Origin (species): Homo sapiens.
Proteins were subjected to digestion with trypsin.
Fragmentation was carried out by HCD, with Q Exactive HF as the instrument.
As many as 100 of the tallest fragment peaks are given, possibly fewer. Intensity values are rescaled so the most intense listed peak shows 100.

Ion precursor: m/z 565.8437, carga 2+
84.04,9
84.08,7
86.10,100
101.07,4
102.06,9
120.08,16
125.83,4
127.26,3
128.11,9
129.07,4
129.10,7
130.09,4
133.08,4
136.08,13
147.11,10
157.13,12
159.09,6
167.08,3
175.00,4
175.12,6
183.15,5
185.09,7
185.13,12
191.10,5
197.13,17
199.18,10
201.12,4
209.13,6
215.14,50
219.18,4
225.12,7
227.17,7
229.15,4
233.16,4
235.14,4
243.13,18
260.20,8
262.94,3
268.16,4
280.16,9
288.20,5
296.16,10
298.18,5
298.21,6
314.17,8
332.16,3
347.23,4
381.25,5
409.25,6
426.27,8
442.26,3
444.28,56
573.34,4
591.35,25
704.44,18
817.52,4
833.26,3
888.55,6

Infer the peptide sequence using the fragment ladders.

The precursor, m/z 565.8437 with charge state 2+, has neutral mass 1129.673 Da.

y ions, from the C-terminus, starting at water plus a proton (19.018):
y1 147.11: +128.09 = K
y2 260.20: +113.09 = L/I
y3 347.23: +87.03 = S
y4 444.28: +97.05 = P
y5 591.35: +147.07 = F
y6 704.44: +113.09 = L/I
y7 817.52: +113.08 = L/I
y8 888.55: +71.03 = A
From the final y ion to the full peptide (MH+): 242.13 = possibly E + L/I, or K + N (order not shown)

b series, reading in from the N-terminus, initial value a proton (1.007):
b2 243.13: +242.12 = possibly E + L/I, or K + N (order not shown)
b3 314.17: +71.04 = A

Putting the steps together: [242.12]ALLFPSLK. This is not a full sequence. Any L could be I.

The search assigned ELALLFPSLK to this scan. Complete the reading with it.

EL accounts for the 242.12 gap (calc. 242.127).
The peptide's calculated mass is 1129.675 Da.

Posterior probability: 99%
Fragment annotation: 84.04 (imm E-H2O); 84.08 (imm K-NH3); 86.10 (imm L/I); 102.06 (a1); 120.08 (imm F); 129.10 (y1-H2O); 130.09 (y1-NH3); 147.11 (y1); 157.13 (internal-LA-CO); 167.08 (internal-PS-H2O); 185.09 (internal-PS); 185.13 (internal-LA); 199.18 (internal-LL-CO); 201.12 (internal-SL); 215.14 (a2); 225.12 (b2-H2O); 227.17 (internal-LL); 243.13 (b2); 260.20 (y2); 280.16 (internal-PSL-H2O); 296.16 (b3-H2O); 298.18 (internal-PSL); 298.21 (internal-LAL); 314.17 (b3); 332.16 (internal-FPS); 347.23 (y3); 409.25 (b4-H2O); 426.27 (y4-H2O); 444.28 (y4); 573.34 (y5-H2O); 591.35 (y5); 704.44 (y6); 817.52 (y7); 888.55 (y8)